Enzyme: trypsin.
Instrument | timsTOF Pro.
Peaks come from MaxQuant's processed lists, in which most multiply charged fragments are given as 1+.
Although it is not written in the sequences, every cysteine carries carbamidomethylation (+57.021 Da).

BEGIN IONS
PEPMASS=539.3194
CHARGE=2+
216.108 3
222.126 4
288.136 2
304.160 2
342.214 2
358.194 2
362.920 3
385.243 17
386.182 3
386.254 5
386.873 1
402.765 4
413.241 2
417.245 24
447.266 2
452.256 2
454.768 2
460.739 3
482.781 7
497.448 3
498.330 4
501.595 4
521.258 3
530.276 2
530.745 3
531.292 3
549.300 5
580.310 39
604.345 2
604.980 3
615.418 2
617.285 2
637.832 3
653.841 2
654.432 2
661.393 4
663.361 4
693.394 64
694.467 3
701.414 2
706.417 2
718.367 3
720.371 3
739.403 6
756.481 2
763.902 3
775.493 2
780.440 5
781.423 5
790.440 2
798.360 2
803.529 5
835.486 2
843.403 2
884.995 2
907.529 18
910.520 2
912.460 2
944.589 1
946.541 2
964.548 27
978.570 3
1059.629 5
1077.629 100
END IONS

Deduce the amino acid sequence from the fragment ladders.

For the precursor at m/z 539.3194 in charge state 2+, the neutral mass is 1076.624 Da.

y series from the C-terminal end, starting value H2O + H+ (19.018):
y2 304.160: +285.142 = a gap, perhaps E + R, or V + W
y3 417.245: +113.085 = L/I
y4 580.310: +163.065 = Y
y5 693.394: +113.084 = L/I
y(n) 907.529: +214.135 = a gap, perhaps L/I + T
y(n) 964.548: +57.019 = G
Subtracting the last y ion from MH+: 113.08 = L/I

b series, read from the N-terminus, starting from a proton (1.007):
b(n) 385.243: +384.236 = a gap (residues unknown)
b(n) 498.330: +113.087 = L/I
b(n) 661.393: +163.063 = Y
Spacing between the final b ion and MH+ minus water: 398.23 = a gap (residues unknown)

What the steps support is LG{214.135}LYL{285.142}; they leave the rest open. Any L could be I.

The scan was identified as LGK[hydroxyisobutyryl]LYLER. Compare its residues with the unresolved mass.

K[hydroxyisobutyryl] accounts for the 214.135 gap (calc. 214.132).
ER accounts for the 285.142 gap (calc. 285.144).
The peptide's calculated mass is 1076.623 Da.

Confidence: fairly confident
Peak assignments:
304.160 y2
385.243 b3
417.245 y3
452.256 b7++
482.781 y7++
498.330 b4
580.310 y4
661.393 b5
693.394 y5
907.529 y6
946.541 y7-H2O
964.548 y7
1077.629 precursor